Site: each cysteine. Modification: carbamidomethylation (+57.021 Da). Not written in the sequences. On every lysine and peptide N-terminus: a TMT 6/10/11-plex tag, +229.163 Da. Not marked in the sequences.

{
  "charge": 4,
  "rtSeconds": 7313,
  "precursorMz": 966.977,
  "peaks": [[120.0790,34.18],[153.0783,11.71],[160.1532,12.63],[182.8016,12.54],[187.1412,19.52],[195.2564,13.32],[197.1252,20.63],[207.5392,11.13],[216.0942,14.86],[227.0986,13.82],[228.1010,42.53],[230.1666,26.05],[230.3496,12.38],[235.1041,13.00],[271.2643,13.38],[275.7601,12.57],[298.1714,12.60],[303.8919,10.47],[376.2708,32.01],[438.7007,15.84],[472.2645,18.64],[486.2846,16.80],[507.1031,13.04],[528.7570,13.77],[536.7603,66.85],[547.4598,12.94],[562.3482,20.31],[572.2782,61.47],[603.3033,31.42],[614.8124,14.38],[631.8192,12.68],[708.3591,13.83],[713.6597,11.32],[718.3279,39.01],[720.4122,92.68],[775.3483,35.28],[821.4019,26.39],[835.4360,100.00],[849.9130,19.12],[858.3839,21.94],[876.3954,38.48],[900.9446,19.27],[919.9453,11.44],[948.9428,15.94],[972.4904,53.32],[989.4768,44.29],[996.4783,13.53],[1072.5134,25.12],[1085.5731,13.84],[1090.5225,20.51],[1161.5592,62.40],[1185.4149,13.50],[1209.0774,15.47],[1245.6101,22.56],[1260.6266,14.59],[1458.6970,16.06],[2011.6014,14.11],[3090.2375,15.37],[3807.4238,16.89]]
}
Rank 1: NQMN(deam)GTLTAVESFLTINTGPEGLCIHDGTWK at M+1 - probable
Chemical formula: C163[13C]8H269N41[15N]2O54S2 | Theoretical neutral mass: 3862.9276 Da | From protein: Saccharopine dehydrogenase-like oxidoreductase (Sccpdh, Q8R127)
Marked peaks: 120.0790 imm F, 216.0942 internal-NT, 227.0986 internal-PE, 230.1666 cleaved tag, 235.1041 internal-SF, 376.2708 y1+, 472.2645 b2+, 562.3482 y2+, 603.3033 b3+, 708.3591 y10++, 718.3279 b4+, 720.4122 y4+, 775.3483 b5+, 821.4019 y12++, 835.4360 y5+, 849.9130 y13++, 858.3839 b6-H2O+, 876.3954 b6+, 948.9428 y15-NH3++, 972.4904 y6+, 989.4768 b7+, 1072.5134 b8-H2O+, 1085.5731 y7+, 1090.5225 b8+, 1161.5592 b9+, 1245.6101 y8+, 1260.6266 b10+, 1458.6970 b12-H2O+

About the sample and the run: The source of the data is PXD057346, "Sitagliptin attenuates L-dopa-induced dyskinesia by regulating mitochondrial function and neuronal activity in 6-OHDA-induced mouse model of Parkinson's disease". The sample derives from Mus musculus. The protease here was trypsin. Acquisition details: instrument Orbitrap Exploris 240, fragmentation HCD.